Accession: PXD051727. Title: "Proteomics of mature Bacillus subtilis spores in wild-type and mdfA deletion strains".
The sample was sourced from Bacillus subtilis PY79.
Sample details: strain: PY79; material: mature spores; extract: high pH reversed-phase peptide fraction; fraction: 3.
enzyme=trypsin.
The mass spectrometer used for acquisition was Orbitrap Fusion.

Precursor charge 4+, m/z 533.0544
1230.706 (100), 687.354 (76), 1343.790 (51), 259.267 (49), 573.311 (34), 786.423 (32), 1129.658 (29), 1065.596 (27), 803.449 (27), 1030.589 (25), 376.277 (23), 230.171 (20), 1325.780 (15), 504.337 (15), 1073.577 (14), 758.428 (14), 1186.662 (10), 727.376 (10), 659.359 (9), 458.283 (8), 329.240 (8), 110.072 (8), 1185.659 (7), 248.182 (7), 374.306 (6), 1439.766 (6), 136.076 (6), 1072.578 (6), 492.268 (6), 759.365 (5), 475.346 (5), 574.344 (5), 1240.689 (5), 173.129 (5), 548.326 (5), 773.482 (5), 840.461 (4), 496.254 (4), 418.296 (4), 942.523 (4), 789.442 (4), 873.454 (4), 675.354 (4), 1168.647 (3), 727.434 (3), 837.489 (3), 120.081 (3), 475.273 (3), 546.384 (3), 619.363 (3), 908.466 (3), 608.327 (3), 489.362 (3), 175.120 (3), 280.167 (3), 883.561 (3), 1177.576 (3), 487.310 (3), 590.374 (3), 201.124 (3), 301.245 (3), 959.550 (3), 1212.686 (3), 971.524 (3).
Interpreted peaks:
mz,ion
173.129,TV-CO internal
201.124,TV internal
230.171,whole tag
301.245,a1
329.240,b1
376.277,y1
458.283,b2
487.310,y2-NH3
504.337,y2
573.311,b3
619.363,y3
659.359,a4
687.354,b4
758.428,a5
786.423,b5
803.449,y5
942.523,y6-NH3
959.550,y6
1030.589,y7
1129.658,y8
1212.686,y9-H2O
1230.706,y9
1325.780,y10-H2O
1343.790,y10
Call: [+229.1629]-VEDNVLTVARPSDQK[+229.1629] - 99%
Molecular formula: C86[13C]8H159N23[15N]2O30 | Calculated monoisotopic mass: 2128.1894 Da | Intensity explained: 66% | Bonds covered: 13 of 14 | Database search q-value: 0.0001 | Organism: Bacillus subtilis